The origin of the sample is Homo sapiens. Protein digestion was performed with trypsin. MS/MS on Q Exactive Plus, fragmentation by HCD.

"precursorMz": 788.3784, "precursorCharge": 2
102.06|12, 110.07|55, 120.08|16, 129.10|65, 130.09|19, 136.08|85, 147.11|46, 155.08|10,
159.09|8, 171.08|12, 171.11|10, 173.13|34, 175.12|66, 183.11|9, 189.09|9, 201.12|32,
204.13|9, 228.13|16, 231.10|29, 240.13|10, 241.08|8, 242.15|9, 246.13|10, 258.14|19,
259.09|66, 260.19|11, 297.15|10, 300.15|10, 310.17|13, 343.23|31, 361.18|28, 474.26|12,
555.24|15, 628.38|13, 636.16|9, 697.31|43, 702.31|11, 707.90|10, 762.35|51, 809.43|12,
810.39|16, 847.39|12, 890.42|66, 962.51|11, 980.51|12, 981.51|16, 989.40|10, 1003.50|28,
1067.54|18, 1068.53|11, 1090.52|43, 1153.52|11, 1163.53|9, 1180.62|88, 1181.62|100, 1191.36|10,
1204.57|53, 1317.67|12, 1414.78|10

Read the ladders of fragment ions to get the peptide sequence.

The precursor at m/z 788.3784, charge 2+, has a neutral mass of 1574.742 Da.

In the y series, reading runs from the C-terminus and begins at water plus a proton (19.018):
y1 175.12: +156.10 = R
y ion 361.18: +186.06 = maybe W, or A + D, or E + G; order not shown
y ion 474.26: +113.08 = L/I
y ion 762.35: +288.09 = maybe C(+57.02) + Q; order not shown
y ion 890.42: +128.07 = Q
y ion 1003.50: +113.08 = L/I
y ion 1090.52: +87.02 = S
y ion 1204.57: +114.05 = N
y ion 1317.67: +113.10 = L/I
From the end of the y ladder to the whole peptide (MH+): 258.08 = a mass that would fit E + E

Partial sequence: [258.08]LNSLQ[288.09]L[186.06]R. I and L are not distinguished.

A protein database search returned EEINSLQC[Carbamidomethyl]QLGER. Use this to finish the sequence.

EE weighs 258.085, for the gap of 258.08.
C[Carbamidomethyl]Q weighs 288.089, for the gap of 288.09.
GE weighs 186.064, for the gap of 186.06.
Calculated mass 1574.736 Da; observed 1574.742 Da.

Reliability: almost certain, 99%
Matched peaks:
mz,ion
102.06,a1
175.12,y1
231.10,a2
241.08,b2-H2O
259.09,b2
300.15,int. LGE
361.18,y3
474.26,y4
555.24,b5-H2O
762.35,y6
890.42,y7
1003.50,y8
1090.52,y9
1204.57,y10
1317.67,y11